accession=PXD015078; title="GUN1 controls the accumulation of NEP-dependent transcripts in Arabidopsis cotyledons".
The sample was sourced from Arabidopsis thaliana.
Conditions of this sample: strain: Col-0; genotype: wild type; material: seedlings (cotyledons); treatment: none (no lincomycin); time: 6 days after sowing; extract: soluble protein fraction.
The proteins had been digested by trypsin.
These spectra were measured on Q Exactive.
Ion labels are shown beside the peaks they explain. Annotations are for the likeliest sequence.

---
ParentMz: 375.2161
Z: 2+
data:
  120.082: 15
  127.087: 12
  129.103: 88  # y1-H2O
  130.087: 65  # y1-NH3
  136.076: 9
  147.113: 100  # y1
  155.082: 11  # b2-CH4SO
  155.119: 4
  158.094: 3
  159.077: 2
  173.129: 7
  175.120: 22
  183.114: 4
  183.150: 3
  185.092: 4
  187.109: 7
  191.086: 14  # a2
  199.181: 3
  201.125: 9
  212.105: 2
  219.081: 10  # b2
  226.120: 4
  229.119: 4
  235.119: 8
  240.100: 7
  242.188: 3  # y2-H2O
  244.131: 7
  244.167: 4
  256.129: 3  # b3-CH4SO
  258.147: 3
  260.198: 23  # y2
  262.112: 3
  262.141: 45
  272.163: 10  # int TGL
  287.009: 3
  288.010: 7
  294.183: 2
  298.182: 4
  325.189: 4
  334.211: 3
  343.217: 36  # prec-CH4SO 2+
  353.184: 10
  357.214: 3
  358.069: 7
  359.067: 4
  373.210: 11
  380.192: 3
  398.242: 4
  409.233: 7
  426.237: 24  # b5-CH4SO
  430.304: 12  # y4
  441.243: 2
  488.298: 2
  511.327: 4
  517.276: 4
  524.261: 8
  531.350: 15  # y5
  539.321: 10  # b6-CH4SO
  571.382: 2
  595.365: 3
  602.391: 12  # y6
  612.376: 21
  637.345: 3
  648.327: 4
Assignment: M[Oxidation]ATGLIK
Chance of being right: 0.99
Not ruled out: -
Modifications: oxidation on M1 | Calculated monoisotopic mass: 748.4153 Da | Backbone bonds with an ion: 5 of 6 | Precursor neutral mass: 748.418 Da